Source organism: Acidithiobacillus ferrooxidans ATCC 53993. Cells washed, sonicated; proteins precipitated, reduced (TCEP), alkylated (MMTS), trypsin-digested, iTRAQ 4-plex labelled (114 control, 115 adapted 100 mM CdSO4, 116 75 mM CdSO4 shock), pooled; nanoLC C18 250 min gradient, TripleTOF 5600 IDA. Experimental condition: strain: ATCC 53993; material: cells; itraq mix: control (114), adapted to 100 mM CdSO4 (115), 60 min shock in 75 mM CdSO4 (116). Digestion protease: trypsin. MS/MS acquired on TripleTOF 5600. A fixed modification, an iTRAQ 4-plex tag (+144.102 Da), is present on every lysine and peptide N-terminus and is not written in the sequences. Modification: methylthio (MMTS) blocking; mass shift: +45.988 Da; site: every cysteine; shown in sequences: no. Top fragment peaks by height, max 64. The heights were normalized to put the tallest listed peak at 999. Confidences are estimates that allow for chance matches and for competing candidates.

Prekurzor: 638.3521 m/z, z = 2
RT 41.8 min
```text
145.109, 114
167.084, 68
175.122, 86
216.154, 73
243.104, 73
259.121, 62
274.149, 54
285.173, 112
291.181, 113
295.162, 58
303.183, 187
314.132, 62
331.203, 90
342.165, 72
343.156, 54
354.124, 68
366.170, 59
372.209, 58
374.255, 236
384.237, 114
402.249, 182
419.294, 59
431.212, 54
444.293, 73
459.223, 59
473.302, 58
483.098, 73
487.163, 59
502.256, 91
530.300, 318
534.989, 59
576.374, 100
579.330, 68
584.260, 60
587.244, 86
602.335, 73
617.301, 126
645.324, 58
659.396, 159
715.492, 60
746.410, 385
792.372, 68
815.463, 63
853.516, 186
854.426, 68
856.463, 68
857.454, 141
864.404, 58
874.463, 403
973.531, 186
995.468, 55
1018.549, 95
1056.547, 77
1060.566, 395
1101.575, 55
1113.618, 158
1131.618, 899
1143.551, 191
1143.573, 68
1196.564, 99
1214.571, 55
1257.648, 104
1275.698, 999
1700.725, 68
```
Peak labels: 175.12 y1 +R, 331.20 y3 +GV, 444.29 y4 +I, 659.40 y7 +GSA, 746.41 y8 +S, 874.46 y9 +Q, 973.53 y10 +V, 1060.57 y11 +S, 303.18 b2 +AS, 402.25 b3 +V, 530.30 b4 +Q, 1101.58 b11, 856.46 y9-H2O, 857.45 y9-NH3, 285.17 b2-H2O, 384.24 b3-H2O, 374.26 a3, 1275.70 precursor, 145.11 cleaved tag
Candidate sequences:
1. ASVQSGSAIGVR (0.99)
Theoretical neutral mass: 1274.7064 Da; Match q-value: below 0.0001; Source protein: Adenylate kinase (adk, B7J488); Protein positions: 39-50; Neutral mass: 1274.690 Da; Order taken from the database: G6-A8, G10-V11